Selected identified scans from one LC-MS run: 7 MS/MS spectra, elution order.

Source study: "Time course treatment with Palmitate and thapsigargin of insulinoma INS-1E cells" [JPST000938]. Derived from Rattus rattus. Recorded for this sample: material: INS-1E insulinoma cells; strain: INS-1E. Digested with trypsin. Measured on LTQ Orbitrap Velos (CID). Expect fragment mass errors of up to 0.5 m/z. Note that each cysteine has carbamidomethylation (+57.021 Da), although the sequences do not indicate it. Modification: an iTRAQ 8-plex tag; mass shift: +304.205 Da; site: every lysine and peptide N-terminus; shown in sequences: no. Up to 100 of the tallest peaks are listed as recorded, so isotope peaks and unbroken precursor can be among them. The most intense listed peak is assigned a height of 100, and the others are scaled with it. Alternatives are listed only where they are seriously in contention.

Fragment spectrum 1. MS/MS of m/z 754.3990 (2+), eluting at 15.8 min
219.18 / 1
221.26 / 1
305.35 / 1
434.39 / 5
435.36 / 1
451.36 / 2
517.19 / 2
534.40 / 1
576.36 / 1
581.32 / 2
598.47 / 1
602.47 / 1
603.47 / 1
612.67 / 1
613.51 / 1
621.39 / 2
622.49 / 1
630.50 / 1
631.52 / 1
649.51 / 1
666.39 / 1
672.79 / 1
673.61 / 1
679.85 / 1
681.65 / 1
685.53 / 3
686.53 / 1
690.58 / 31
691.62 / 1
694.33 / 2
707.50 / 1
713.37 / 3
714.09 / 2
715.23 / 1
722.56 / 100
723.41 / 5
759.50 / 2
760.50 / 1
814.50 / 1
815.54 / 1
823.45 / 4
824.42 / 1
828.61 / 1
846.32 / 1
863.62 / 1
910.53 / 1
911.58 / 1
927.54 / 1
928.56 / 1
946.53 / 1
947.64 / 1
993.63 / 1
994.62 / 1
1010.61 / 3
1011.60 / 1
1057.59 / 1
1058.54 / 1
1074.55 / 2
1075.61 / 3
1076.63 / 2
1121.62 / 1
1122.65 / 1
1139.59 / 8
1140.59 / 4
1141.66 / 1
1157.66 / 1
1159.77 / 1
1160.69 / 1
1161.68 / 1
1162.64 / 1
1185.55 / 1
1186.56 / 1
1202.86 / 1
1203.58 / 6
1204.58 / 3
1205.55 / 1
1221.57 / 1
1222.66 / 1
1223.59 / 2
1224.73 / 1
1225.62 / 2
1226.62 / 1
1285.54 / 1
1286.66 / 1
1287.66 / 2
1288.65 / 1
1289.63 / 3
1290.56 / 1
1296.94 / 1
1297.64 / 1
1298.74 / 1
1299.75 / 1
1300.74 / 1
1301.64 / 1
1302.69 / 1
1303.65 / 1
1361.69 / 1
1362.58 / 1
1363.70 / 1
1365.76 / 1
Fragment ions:
* 685.53 = y3
* 686.53 = y3 isotope
* 694.33 = b3
* 823.45 = b4
* 824.42 = b4 isotope
* 1074.55 = y6
Peptide: EM[Oxidation]IESM[Oxidation]K
Match confidence: good, 90%
Lower-ranked matches: none in contention
Formula: C49[13C]14H110N14[15N]2O21S2
Bond coverage: 3 of 6
Observed mass: 1506.783 Da
Stretches of unproven order: M2-I3, S5-K7

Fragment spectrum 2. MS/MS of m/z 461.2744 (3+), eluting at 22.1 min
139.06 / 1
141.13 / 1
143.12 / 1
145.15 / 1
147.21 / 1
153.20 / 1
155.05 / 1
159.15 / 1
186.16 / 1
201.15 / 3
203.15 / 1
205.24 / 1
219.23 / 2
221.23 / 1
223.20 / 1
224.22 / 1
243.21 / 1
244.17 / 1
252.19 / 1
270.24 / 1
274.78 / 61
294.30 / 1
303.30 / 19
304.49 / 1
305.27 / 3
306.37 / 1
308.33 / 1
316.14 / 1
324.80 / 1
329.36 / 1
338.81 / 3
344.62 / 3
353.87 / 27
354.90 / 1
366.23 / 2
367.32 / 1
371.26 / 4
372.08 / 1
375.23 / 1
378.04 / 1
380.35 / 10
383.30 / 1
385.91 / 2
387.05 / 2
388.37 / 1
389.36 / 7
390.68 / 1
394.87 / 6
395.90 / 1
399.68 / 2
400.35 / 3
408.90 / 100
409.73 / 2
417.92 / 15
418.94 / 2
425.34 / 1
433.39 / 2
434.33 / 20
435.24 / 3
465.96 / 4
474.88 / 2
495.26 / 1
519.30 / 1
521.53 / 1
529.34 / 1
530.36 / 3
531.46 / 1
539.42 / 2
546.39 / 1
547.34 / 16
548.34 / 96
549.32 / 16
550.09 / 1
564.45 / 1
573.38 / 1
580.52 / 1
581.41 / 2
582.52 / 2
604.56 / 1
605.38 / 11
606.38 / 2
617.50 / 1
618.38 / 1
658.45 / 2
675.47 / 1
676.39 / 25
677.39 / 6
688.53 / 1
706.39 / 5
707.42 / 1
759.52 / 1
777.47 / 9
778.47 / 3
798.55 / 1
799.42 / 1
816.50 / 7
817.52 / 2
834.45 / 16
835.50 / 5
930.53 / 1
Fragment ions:
* 274.78 = y2++
* 303.30 = y3++
* 353.87 = y4++
* 380.35 = b4-H2O++
* 389.36 = b4++
* 408.90 = b5-H2O++
* 417.92 = b5++
* 434.33 = b1 or y1-NH3
* 547.34 = b2
* 548.34 = y2
* 549.32 = y2 isotope
* 605.38 = y3
* 606.38 = y3 isotope
* 676.39 = b3
* 677.39 = b3 isotope
* 706.39 = y4
* 707.42 = y4 isotope
* 777.47 = b4
* 778.47 = b4 isotope
* 816.50 = b5-H2O
* 817.52 = b5-H2O isotope
* 834.45 = b5
Peptide: ELETGPK
Match confidence: firm, 99%
Lower-ranked matches: none in contention
Formula: C47[13C]14H104N14[15N]2O19
Bond coverage: 4 of 6
Observed mass: 1380.801 Da
Stretches of unproven order: E1-L2, P6-K7

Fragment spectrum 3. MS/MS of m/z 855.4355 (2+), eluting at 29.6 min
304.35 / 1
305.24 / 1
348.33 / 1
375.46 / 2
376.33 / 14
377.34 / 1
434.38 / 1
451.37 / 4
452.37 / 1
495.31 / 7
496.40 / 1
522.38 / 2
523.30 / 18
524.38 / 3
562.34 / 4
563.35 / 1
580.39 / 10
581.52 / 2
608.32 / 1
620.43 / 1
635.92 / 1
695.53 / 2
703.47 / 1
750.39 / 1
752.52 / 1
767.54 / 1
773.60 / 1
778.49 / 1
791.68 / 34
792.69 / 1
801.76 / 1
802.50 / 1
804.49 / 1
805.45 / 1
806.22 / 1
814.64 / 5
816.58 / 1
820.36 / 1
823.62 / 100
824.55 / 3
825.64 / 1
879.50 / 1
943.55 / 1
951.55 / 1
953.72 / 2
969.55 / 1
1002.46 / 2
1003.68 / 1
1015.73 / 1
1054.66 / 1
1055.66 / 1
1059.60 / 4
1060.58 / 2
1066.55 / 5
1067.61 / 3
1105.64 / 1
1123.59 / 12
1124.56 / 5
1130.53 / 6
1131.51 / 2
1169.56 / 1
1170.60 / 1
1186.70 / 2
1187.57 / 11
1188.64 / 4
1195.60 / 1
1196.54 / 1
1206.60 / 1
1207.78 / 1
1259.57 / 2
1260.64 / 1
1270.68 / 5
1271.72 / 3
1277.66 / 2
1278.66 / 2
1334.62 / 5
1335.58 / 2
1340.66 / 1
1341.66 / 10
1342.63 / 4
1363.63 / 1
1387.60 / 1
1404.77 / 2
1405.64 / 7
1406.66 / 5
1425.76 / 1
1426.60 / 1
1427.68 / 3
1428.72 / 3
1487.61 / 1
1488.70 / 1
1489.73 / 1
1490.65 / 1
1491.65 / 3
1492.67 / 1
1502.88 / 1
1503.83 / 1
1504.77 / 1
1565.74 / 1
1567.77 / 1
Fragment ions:
* 376.33 = b1
* 377.34 = b1 isotope
* 451.37 = y1
* 452.37 = y1 isotope
* 495.31 = a2
* 523.30 = b2
* 524.38 = b2 isotope
* 562.34 = y2-H2O
* 580.39 = y2
* 581.52 = y2 isotope
* 1130.53 = b7
* 1131.51 = b7 isotope
* 1187.57 = y7
* 1188.64 = y7 isotope
* 1334.62 = y8
* 1335.58 = y8 isotope
Peptide: AFPM[Oxidation]TM[Oxidation]DEK
Match confidence: firm, 99%
Lower-ranked matches: none in contention
Formula: C60[13C]14H120N16[15N]2O23S2
Bond coverage: 4 of 8
Observed mass: 1708.856 Da
Stretches of unproven order: P3-D7

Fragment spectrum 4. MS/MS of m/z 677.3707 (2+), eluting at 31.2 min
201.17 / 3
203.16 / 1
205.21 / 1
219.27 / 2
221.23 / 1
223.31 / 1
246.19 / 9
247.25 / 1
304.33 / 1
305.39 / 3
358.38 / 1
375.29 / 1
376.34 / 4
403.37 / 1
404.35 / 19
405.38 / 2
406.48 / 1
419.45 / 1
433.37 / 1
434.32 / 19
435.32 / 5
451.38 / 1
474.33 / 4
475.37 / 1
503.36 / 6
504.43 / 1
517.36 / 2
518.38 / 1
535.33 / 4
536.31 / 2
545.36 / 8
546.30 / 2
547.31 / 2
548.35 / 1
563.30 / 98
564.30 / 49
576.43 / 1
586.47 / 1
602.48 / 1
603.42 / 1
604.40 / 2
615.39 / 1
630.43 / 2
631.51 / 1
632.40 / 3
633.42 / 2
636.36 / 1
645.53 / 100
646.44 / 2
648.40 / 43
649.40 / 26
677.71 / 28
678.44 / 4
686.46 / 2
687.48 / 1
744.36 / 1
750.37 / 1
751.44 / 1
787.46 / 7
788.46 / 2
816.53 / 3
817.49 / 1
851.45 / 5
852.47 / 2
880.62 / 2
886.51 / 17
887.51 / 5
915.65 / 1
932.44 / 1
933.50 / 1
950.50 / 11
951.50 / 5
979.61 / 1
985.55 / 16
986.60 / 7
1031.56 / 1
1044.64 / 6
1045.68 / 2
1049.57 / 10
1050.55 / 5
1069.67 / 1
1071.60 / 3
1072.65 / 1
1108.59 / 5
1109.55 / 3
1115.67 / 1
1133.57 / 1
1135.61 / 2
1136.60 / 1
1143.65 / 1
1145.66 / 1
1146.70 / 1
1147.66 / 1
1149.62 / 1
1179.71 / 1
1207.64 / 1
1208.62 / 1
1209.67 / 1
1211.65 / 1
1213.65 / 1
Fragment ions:
* 246.19 = y2
* 376.34 = a1
* 404.35 = b1
* 405.38 = b1 isotope
* 474.33 = y4
* 503.36 = b2
* 504.43 = b2 isotope
* 604.40 = b3
* 851.45 = y7
* 852.47 = y7 isotope
* 950.50 = y8
* 951.50 = y8 isotope
* 1108.59 = b7
* 1109.55 = b7 isotope
Peptide: VVTM[Oxidation]EVEAR
Match confidence: good, 90%
Lower-ranked matches: none in contention
Formula: C50[13C]7H100N15[15N]O19S
Bond coverage: 5 of 8
Observed mass: 1352.727 Da
Stretches of unproven order: M4-E5, V6-E7, A8-R9

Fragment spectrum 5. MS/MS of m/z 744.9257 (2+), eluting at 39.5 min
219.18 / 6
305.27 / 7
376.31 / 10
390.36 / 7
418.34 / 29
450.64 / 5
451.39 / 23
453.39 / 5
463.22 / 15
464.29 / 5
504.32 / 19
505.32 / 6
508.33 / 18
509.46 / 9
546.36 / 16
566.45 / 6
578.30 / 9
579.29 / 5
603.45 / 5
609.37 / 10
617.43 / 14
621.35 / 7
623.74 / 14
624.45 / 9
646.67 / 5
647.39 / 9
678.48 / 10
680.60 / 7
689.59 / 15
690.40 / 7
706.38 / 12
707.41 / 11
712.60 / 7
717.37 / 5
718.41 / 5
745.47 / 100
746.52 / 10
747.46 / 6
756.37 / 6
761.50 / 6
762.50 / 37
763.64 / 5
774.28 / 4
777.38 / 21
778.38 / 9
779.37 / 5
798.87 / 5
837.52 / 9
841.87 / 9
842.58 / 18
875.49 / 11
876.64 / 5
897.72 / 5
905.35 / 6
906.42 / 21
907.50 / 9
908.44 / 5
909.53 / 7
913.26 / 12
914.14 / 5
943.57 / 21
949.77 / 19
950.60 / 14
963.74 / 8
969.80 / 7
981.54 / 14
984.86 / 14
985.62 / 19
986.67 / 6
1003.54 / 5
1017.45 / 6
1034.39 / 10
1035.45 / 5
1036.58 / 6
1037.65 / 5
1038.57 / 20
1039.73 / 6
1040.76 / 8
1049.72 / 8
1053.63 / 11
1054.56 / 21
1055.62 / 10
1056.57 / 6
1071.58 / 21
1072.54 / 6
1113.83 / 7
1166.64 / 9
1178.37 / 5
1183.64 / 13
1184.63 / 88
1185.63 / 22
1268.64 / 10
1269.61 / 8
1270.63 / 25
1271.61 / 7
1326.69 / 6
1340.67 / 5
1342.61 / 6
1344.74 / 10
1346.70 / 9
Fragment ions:
* 390.36 = a1
* 418.34 = b1
* 451.39 = y1
* 546.36 = b2
* 647.39 = b3
* 762.50 = b4
* 763.64 = b4 isotope
* 842.58 = y4
* 909.53 = b5
* 943.57 = y5
* 1038.57 = b6
* 1039.73 = b6 isotope
* 1053.63 = y6-H2O
* 1054.56 = y6-NH3
* 1055.62 = y6-NH3 isotope
* 1071.58 = y6
* 1072.54 = y6 isotope
Peptide: IQTDFEK
Match confidence: firm, 98%
Lower-ranked matches: none in contention
Formula: C53[13C]14H109N15[15N]2O20
Bond coverage: 6 of 6
Observed mass: 1487.837 Da
Stretches of unproven order: none

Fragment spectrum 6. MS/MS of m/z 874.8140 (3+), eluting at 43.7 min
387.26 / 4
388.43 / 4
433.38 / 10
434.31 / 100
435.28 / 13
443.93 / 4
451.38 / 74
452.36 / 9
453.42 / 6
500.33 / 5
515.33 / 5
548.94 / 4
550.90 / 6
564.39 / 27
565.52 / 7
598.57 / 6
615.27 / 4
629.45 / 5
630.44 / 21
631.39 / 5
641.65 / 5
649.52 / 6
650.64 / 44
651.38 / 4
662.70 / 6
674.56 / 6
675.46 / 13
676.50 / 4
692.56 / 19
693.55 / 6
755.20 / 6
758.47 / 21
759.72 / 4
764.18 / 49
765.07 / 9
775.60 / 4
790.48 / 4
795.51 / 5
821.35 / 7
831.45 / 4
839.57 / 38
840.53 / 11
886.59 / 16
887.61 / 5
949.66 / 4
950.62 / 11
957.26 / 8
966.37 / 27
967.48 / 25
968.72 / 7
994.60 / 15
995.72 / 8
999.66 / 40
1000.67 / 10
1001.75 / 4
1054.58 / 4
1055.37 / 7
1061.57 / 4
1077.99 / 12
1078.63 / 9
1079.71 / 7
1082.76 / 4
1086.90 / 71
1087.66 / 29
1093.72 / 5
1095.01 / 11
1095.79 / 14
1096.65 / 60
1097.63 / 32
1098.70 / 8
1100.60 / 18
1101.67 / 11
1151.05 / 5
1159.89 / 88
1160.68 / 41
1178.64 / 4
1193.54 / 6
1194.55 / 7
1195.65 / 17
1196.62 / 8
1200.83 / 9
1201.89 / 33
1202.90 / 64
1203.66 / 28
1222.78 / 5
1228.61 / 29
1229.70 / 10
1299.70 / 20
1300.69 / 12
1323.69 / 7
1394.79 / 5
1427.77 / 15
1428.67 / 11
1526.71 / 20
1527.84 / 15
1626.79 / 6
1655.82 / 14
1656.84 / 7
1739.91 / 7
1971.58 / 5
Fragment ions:
* 433.38 = y1-H2O
* 434.31 = b1
* 435.28 = b1 isotope
* 451.38 = y1
* 452.36 = y1 isotope
* 548.94 = y6++
* 564.39 = y2
* 565.52 = y2 isotope
* 598.57 = y7++
* 630.44 = b3
* 631.39 = b3 isotope
* 650.64 = b9++
* 662.70 = y8++
* 674.56 = y3-H2O
* 675.46 = y3-NH3
* 676.50 = y3-NH3 isotope
* 692.56 = y3
* 693.55 = y3 isotope
* 758.47 = b4
* 764.18 = b11++
* 839.57 = y4
* 840.53 = y4 isotope
* 886.59 = b5
* 887.61 = b5 isotope
* 949.66 = y5-H2O
* 950.62 = y5-NH3
* 966.37 = b14++
* 999.66 = b6
* 1000.67 = b6 isotope
* 1078.63 = y6-H2O
* 1079.71 = y6-H2O isotope
* 1086.90 = b16++
* 1095.01 = y16++
* 1096.65 = y6
* 1097.63 = y6 isotope
* 1100.60 = b7
* 1101.67 = b7 isotope
* 1178.64 = y7-NH3
* 1195.65 = y7
* 1196.62 = y7 isotope
* 1228.61 = b8
* 1229.70 = b8 isotope
* 1299.70 = b9
* 1300.69 = b9 isotope
* 1323.69 = y8
* 1394.79 = y9
* 1427.77 = b10
* 1428.67 = b10 isotope
* 1655.82 = b12
* 1656.84 = b12 isotope
Peptide: EPVQQLTQAQVEQM[Oxidation]QLK
Match confidence: firm, 99%
Lower-ranked matches: none in contention
Formula: C99[13C]14H192N30[15N]2O36S
Bond coverage: 15 of 16
Observed mass: 2621.420 Da
Stretches of unproven order: P2-V3

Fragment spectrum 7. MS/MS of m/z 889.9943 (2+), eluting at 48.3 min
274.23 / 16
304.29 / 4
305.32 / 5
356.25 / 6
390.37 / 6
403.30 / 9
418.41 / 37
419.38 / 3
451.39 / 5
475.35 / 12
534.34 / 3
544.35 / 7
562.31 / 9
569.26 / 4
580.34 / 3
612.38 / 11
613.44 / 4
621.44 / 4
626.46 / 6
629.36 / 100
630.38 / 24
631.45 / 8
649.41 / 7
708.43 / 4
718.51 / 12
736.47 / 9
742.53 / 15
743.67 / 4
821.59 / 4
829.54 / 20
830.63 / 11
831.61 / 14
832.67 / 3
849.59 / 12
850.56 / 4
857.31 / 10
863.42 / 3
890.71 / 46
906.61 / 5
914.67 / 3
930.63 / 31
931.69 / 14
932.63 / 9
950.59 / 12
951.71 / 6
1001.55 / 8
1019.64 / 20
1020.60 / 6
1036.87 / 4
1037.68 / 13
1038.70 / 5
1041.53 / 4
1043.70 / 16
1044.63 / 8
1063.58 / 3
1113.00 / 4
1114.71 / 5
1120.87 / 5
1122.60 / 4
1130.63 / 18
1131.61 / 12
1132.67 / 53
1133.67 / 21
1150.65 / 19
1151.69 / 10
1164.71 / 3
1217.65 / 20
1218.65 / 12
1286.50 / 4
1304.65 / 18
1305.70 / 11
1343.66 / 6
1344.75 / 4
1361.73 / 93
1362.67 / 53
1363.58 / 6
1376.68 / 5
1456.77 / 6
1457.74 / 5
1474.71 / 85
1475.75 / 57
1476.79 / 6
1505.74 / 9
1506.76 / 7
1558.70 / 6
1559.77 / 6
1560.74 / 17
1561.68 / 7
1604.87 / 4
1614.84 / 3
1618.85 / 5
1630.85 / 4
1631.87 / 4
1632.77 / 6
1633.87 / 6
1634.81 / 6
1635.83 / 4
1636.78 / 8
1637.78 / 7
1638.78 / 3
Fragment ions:
* 274.23 = y2
* 390.37 = a1
* 403.30 = y3
* 418.41 = b1
* 419.38 = b1 isotope
* 475.35 = b2
* 534.34 = a3
* 544.35 = b3-H2O
* 562.31 = b3
* 612.38 = y5-NH3
* 613.44 = y5-NH3 isotope
* 621.44 = a4
* 629.36 = y5
* 630.38 = y5 isotope
* 649.41 = b4
* 708.43 = a5
* 718.51 = b5-H2O
* 736.47 = b5
* 742.53 = y6
* 743.67 = y6 isotope
* 821.59 = a6
* 829.54 = y7
* 830.63 = y7 isotope
* 831.61 = b6-H2O
* 832.67 = b6-H2O isotope
* 849.59 = b6
* 850.56 = b6 isotope
* 930.63 = y8
* 931.69 = y8 isotope
* 950.59 = b7
* 951.71 = b7 isotope
* 1019.64 = b8-H2O
* 1020.60 = b8-H2O isotope
* 1037.68 = b8
* 1038.70 = b8 isotope
* 1043.70 = y9
* 1044.63 = y9 isotope
* 1130.63 = y10
* 1131.61 = y10 isotope
* 1132.67 = b9-H2O
* 1133.67 = b9-H2O isotope
* 1150.65 = b9
* 1151.69 = b9 isotope
* 1217.65 = y11
* 1218.65 = y11 isotope
* 1304.65 = y12
* 1305.70 = y12 isotope
* 1343.66 = y13-H2O
* 1361.73 = y13
* 1362.67 = y13 isotope
* 1376.68 = b11
* 1505.74 = b12
* 1506.76 = b12 isotope
* 1604.87 = b13
Peptide: LGSSSLTSIPEEVR
Match confidence: firm, 99%
Lower-ranked matches: none in contention
Formula: C69[13C]7H131N20[15N]O27
Bond coverage: 12 of 13
Observed mass: 1777.974 Da
Stretches of unproven order: P10-E11